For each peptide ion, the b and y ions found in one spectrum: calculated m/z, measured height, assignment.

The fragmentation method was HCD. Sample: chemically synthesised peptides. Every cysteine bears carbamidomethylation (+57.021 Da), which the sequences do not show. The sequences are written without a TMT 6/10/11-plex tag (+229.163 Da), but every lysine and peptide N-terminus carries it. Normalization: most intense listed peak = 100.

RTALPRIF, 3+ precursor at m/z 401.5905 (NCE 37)
  166.086 / 16 (y1)
  193.639 / 14 (b1 2+)
  244.163 / 6 (b2 2+)
  266.666 / 4 (y4 2+)
  279.170 / 2 (y2)
  279.682 / 12 (b3 2+)
  336.224 / 41 (b4 2+)
  384.750 / 8 (b5 2+)
  435.271 / 6 (y3)
  462.801 / 2 (b6 2+)
  487.319 / 1 (b2)
  532.324 / 100 (y4)
  558.356 / 6 (b3)
  645.408 / 13 (y5)
  671.440 / 12 (b4)
  716.445 / 14 (y6)
  768.493 / 4 (b5)
  817.493 / 12 (y7)

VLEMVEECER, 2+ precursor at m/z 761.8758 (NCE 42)
  175.119 / 80 (y1)
  304.162 / 13 (y2)
  329.239 / 71 (b1)
  442.323 / 35 (b2)
  464.192 / 34 (y3)
  571.365 / 100 (b3)
  593.235 / 28 (y4)
  702.406 / 67 (b4)
  722.277 / 8 (y5)
  801.474 / 22 (b5)
  821.346 / 8 (y6)
  930.517 / 15 (b6)
  952.386 / 19 (y7)
  1059.559 / 4 (b7)
  1081.429 / 10 (y8)
  1194.513 / 15 (y9)

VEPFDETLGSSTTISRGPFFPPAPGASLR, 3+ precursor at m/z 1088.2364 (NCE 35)
  175.119 / 32 (y1)
  288.203 / 5 (y2)
  329.239 / 52 (b1)
  375.235 / 1 (y3)
  433.248 / 7 (y9 2+)
  446.272 / 2 (y4)
  458.281 / 100 (b2)
  503.294 / 2 (y5)
  555.334 / 4 (b3)
  600.346 / 17 (y6)
  671.383 / 2 (y7)
  702.402 / 7 (b4)
  735.404 / 3 (y14 2+)
  768.436 / 12 (y8)
  778.920 / 2 (y15 2+)
  817.429 / 44 (b5)
  835.462 / 4 (y16 2+)
  865.489 / 51 (y9)
  885.986 / 2 (y17 2+)
  936.510 / 3 (y18 2+)
  946.472 / 12 (b6)
  975.505 / 12 (b16 2+)
  980.026 / 4 (y19 2+)
  1004.015 / 4 (b17 2+)
  1012.557 / 11 (y10)
  1023.542 / 6 (y20 2+)
  1047.520 / 14 (b7)
  1052.053 / 13 (y21 2+)
  1052.542 / 21 (b18 2+)
  1108.595 / 7 (y22 2+)
  1126.076 / 8 (b19 2+)
  1159.119 / 12 (y23 2+)
  1159.626 / 22 (y11)
  1160.604 / 13 (b8)
  1199.610 / 17 (b20 2+)
  1217.625 / 6 (b9)
  1223.640 / 42 (y24 2+)
  1256.679 / 12 (y12)
  1281.153 / 8 (y25 2+)
  1304.657 / 4 (b10)
  1313.700 / 27 (y13)
  1332.181 / 9 (b23 2+)
  1354.688 / 4 (y26 2+)
  1403.214 / 45 (y27 2+)
  1467.735 / 12 (y28 2+)
  1544.795 / 8 (b28 2+)

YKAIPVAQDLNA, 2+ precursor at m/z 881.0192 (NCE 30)
  204.098 / 4 (y2)
  317.182 / 1 (y3)
  560.267 / 1 (y5)
  565.871 / 23 (b6 2+)
  601.389 / 13 (b7 2+)
  631.305 / 1 (y6)
  665.418 / 17 (b8 2+)
  722.932 / 100 (b9 2+)
  779.474 / 38 (b10 2+)
  821.529 / 11 (b3)
  827.426 / 8 (y8)
  836.495 / 32 (b11 2+)
  934.613 / 18 (b4)
  940.510 / 1 (y9)
  1130.734 / 5 (b6)
  1201.771 / 3 (b7)
  1329.829 / 1 (b8)
  1444.856 / 2 (b9)

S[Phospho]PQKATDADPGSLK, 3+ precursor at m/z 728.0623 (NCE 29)
  317.210 / 4 (y4 2+)
  365.737 / 7 (y5 2+)
  376.276 / 17 (y1)
  397.169 / 30 (b1)
  489.360 / 5 (y2)
  490.273 / 6 (b4 2+)
  525.791 / 5 (b5 2+)
  576.392 / 2 (y3)
  622.280 / 1 (b3)
  633.828 / 29 (b7 2+)
  669.347 / 6 (b8 2+)
  726.860 / 89 (b9 2+)
  730.466 / 100 (y5)
  780.953 / 2 (y11 2+)
  803.898 / 2 (b11 2+)
  845.493 / 3 (y6)
  893.509 / 42 (y13 2+)
  916.530 / 9 (y7)
  1031.557 / 2 (y8)
  1132.605 / 2 (y9)

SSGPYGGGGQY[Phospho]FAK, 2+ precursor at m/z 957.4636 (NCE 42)
  317.202 / 76 (b1)
  376.276 / 100 (y1)
  404.234 / 64 (b2)
  447.313 / 57 (y2)
  461.256 / 82 (b3)
  558.308 / 9 (b4)
  594.381 / 39 (y3)
  721.372 / 28 (b5)
  778.393 / 20 (b6)
  835.415 / 15 (b7)
  837.411 / 11 (y4)
  892.436 / 14 (b8)
  949.458 / 13 (b9)
  1022.491 / 4 (y6)
  1077.516 / 17 (b10)
  1079.512 / 6 (y7)
  1136.534 / 5 (y8)
  1193.555 / 6 (y9)
  1356.619 / 2 (y10)

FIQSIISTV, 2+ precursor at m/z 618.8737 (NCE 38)
  118.086 / 5 (y1)
  219.134 / 24 (y2)
  306.166 / 3 (y3)
  377.239 / 17 (b1)
  490.323 / 27 (b2)
  618.381 / 42 (b3)
  705.413 / 100 (b4)
  818.497 / 55 (b5)
  931.581 / 14 (b6)
  1018.613 / 3 (b7)

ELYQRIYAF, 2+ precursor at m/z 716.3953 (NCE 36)
  166.086 / 23 (y1)
  237.123 / 16 (y2)
  359.213 / 68 (b1)
  400.187 / 4 (y3)
  460.264 / 71 (b5 2+)
  472.297 / 79 (b2)
  516.806 / 15 (b6 2+)
  598.337 / 32 (b7 2+)
  633.856 / 23 (b8 2+)
  635.360 / 100 (b3)
  669.372 / 11 (y5)
  763.419 / 37 (b4)
  797.430 / 10 (y6)
  919.520 / 3 (b5)
  960.494 / 24 (y7)
  1032.604 / 2 (b6)
  1073.578 / 48 (y8)

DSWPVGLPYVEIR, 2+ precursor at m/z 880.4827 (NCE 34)
  175.119 / 24 (y1)
  288.203 / 57 (y2)
  345.197 / 46 (b1)
  417.246 / 4 (y3)
  432.229 / 52 (b2)
  516.314 / 3 (y4)
  618.308 / 69 (b3)
  679.377 / 3 (y5)
  715.361 / 4 (b4)
  776.430 / 30 (y6)
  814.430 / 19 (b5)
  871.451 / 40 (b6)
  889.514 / 7 (y7)
  946.536 / 26 (y8)
  984.535 / 46 (b7)
  1045.604 / 9 (y9)
  1142.657 / 100 (y10)
  1244.651 / 5 (b9)
  1328.736 / 15 (y11)
  1343.720 / 4 (b10)
  1415.768 / 22 (y12)
  1472.762 / 10 (b11)
  1585.846 / 3 (b12)

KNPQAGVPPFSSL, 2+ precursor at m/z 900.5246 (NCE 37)
  132.102 / 1 (y1)
  219.134 / 5 (y2)
  306.166 / 3 (y3)
  453.234 / 2 (y4)
  527.824 / 95 (b6 2+)
  550.287 / 19 (y5)
  577.358 / 44 (b7 2+)
  587.428 / 24 (b1)
  625.885 / 4 (b8 2+)
  647.340 / 100 (y6)
  701.471 / 38 (b2)
  798.524 / 2 (b3)
  926.582 / 11 (b4)
  997.620 / 13 (b5)
  1054.641 / 52 (b6)
  1153.709 / 21 (b7)

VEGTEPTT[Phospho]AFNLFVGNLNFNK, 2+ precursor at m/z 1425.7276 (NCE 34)
  329.239 / 24 (b1)
  376.276 / 38 (y1)
  458.281 / 33 (b2)
  490.319 / 23 (y2)
  515.303 / 7 (b3)
  616.350 / 26 (b4)
  637.387 / 20 (y3)
  745.393 / 100 (b5)
  751.430 / 33 (y4)
  842.446 / 9 (b6)
  864.514 / 13 (y5)
  943.493 / 12 (b7)
  978.557 / 15 (y6)
  1035.578 / 67 (y7)
  1134.647 / 27 (y8)
  1281.715 / 34 (y9)
  1394.799 / 12 (y10)
  1508.842 / 14 (y11)
  1655.911 / 11 (y12)
  1726.948 / 13 (y13)

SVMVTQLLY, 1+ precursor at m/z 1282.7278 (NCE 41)
  317.202 / 64 (b1)
  416.271 / 89 (b2)
  547.311 / 100 (b3)
  646.380 / 37 (b4)
  747.427 / 19 (b5)
  875.486 / 10 (b6)